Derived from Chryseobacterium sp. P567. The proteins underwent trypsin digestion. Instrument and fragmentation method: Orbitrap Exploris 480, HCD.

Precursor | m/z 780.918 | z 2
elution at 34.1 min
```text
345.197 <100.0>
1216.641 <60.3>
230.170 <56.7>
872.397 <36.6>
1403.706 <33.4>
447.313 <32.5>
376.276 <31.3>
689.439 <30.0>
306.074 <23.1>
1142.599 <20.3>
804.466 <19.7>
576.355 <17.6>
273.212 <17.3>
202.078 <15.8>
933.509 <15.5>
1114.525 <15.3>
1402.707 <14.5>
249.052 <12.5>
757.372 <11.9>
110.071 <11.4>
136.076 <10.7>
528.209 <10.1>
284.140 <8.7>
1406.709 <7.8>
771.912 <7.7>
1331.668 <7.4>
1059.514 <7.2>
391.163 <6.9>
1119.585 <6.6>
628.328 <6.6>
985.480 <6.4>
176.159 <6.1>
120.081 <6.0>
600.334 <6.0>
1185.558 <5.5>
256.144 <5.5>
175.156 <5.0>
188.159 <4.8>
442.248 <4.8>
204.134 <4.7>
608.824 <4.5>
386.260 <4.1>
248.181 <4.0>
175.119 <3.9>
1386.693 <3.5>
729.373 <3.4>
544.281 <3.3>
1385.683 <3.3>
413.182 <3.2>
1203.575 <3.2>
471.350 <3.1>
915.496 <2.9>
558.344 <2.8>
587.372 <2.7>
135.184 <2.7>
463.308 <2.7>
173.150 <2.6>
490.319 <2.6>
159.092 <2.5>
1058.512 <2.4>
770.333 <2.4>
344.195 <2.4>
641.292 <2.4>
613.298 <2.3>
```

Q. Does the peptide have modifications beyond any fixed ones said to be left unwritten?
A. Yes, as follows: a TMT 6/10/11-plex tag on the N-terminus, deamidation on N5 and a TMT 6/10/11-plex tag on K9.

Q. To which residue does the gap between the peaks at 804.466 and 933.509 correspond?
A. Gap: 129.043 | Match: glutamate (E) | Residue mass: 129.043

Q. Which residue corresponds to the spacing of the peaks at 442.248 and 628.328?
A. The gap equals 186.080 and corresponds to tryptophan (W), which has a residue mass of 186.079.

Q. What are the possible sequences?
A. [+229.1629]-DPWEN[+0.9840]IEAK[+229.1629] [confident]

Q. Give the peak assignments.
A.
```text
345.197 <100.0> b1
1216.641 <60.3> y8
230.170 <56.7> intact tag
872.397 <36.6> b5
1403.706 <33.4> ?
447.313 <32.5> y2
376.276 <31.3> y1
689.439 <30.0> y4
306.074 <23.1> ?
1142.599 <20.3> ?
804.466 <19.7> y5
576.355 <17.6> y3
273.212 <17.3> ?
202.078 <15.8> ?
933.509 <15.5> y6
1114.525 <15.3> b7
1402.707 <14.5> ?
249.052 <12.5> ?
757.372 <11.9> b4
110.071 <11.4> ?
136.076 <10.7> ?
528.209 <10.1> internal PWEN[+0.9840]
284.140 <8.7> internal PW
1406.709 <7.8> ?
771.912 <7.7> p-H2O²⁺
1331.668 <7.4> ?
1059.514 <7.2> ?
391.163 <6.9> ?
1119.585 <6.6> y7
628.328 <6.6> b3
985.480 <6.4> b6
176.159 <6.1> ?
120.081 <6.0> ?
600.334 <6.0> a3
1185.558 <5.5> b8
256.144 <5.5> internal PW-CO
175.156 <5.0> ?
188.159 <4.8> ?
442.248 <4.8> b2
204.134 <4.7> ?
608.824 <4.5> y8²⁺
386.260 <4.1> ?
248.181 <4.0> ?
175.119 <3.9> ?
1386.693 <3.5> ?
729.373 <3.4> a4
544.281 <3.3> ?
1385.683 <3.3> ?
413.182 <3.2> internal PWE
1203.575 <3.2> ?
471.350 <3.1> ?
915.496 <2.9> y6-H2O
558.344 <2.8> y3-H2O
587.372 <2.7> ?
135.184 <2.7> ?
463.308 <2.7> ?
173.150 <2.6> ?
490.319 <2.6> ?
159.092 <2.5> Imm-W
1058.512 <2.4> ?
770.333 <2.4> internal PWEN[+0.9840]IE
344.195 <2.4> ?
641.292 <2.4> internal PWEN[+0.9840]I
613.298 <2.3> ?
```

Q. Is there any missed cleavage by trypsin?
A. It has none.

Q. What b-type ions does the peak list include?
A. b1, b2, b3, b4, b5, b6, b7 and b8.